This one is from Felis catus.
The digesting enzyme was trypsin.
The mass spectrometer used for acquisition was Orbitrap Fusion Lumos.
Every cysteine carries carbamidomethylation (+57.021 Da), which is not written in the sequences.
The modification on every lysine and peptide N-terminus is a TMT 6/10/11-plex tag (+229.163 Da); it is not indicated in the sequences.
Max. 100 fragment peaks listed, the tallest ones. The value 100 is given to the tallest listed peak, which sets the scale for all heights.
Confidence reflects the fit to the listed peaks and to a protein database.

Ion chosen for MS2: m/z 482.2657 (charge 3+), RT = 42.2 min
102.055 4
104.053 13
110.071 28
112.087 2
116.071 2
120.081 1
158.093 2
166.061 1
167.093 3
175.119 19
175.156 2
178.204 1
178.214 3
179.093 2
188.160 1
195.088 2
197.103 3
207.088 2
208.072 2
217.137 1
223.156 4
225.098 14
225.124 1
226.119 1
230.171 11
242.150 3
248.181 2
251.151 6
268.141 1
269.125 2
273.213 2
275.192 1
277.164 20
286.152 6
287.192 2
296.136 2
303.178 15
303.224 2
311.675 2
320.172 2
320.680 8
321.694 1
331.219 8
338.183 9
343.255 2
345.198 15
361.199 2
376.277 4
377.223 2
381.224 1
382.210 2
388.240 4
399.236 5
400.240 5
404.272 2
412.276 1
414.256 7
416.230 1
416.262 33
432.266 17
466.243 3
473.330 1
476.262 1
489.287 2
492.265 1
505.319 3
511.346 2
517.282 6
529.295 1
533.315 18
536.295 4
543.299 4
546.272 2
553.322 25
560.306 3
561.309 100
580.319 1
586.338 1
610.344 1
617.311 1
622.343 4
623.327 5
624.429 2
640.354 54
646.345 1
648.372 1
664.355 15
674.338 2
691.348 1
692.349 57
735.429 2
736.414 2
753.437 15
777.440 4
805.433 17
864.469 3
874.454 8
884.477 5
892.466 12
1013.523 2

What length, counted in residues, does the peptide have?
Residues: 10.

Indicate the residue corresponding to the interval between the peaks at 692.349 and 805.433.
Gap 113.084: leucine or isoleucine (L/I), residue mass 113.084.

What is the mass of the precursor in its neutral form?
1443.775 Da, found by subtracting 1.00728 from the m/z and multiplying the difference by 3.

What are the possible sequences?
TTEMLSHLQR
Est. probability: 99%
Next best: none found

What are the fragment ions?
y1 = 175.119, y2 = 303.178, y3 = 416.262, y4 = 553.322, y4++ = 277.164, y5 = 640.354, y5++ = 320.680, y6 = 753.437, y6++ = 377.223, y7 = 884.477, y8 = 1013.523, b1 = 331.219, b2 = 432.266, b3 = 561.309, b4 = 692.349, b5 = 805.433, b6 = 892.466, y1-NH3 = 158.093, y2-NH3 = 286.152, y3-NH3 = 399.236, y4-NH3 = 536.295, y5-H2O = 622.343, y5-NH3 = 623.327, y5-H2O++ = 311.675, y6-H2O = 735.429, y6-NH3 = 736.414, b2-H2O = 414.256, b3-H2O = 543.299, b4-H2O = 674.338, b6-H2O = 874.454, a1 = 303.224, a2 = 404.272, a3 = 533.315, a4 = 664.355, a5 = 777.440, a6 = 864.469, p-H2O+++ = 476.262, int(SH-CO) = 197.103, int(SH-H2O) = 207.088, int(HL-CO) = 223.156, int(SH) = 225.098, int(LQ) = 242.150, int(HL) = 251.151, int(LSH-H2O) = 320.172, int(LSH) = 338.183, int(SHLQ) = 466.243, imm(E) = 102.055, imm(M) = 104.053, imm(H) = 110.071, imm(R-NH3) = 112.087, cleaved tag = 230.171